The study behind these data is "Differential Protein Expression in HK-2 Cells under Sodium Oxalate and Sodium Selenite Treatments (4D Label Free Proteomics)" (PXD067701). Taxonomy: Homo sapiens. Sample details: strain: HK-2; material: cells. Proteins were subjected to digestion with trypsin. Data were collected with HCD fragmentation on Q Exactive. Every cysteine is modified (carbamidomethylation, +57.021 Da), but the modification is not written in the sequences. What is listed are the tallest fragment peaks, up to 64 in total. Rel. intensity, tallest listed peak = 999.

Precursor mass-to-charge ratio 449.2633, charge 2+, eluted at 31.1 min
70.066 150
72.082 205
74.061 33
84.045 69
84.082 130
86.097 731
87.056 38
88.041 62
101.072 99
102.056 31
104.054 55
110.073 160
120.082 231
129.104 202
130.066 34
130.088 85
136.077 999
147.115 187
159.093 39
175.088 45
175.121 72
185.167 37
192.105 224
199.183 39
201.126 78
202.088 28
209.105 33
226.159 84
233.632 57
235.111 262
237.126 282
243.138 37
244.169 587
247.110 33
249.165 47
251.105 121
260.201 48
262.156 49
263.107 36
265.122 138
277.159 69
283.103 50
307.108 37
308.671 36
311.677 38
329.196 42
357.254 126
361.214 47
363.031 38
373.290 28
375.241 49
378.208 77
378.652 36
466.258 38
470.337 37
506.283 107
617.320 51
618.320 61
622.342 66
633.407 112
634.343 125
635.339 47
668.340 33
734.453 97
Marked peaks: y1 (147.115) | y2 (244.169) | y3 (357.254) | y4 (470.337) | y5 (633.407) | y6 (734.453) | b2 (265.122) | y1-H2O (129.104) | y1-NH3 (130.088) | y2-H2O (226.159) | b2-H2O (247.110) | a2 (237.126) | internal YI-CO (249.165) | internal YI (277.159) | internal TYI (378.208) | imm P (70.066) | imm T (74.061) | imm K-NH3 (84.082) | imm L/I (86.097) | imm Y (136.077)
Ranking:
- YTYILPK 99%
PTMs: none
Theoretical neutral mass: 896.5008 Da
Precursor mass error: +12.6 ppm
Bond coverage: 6 of 6
Protein's organism: Homo sapiens
Observed mass: 896.512 Da
Peptide ends: one end was not made by the enzyme
Order not fixed by the main ion series: none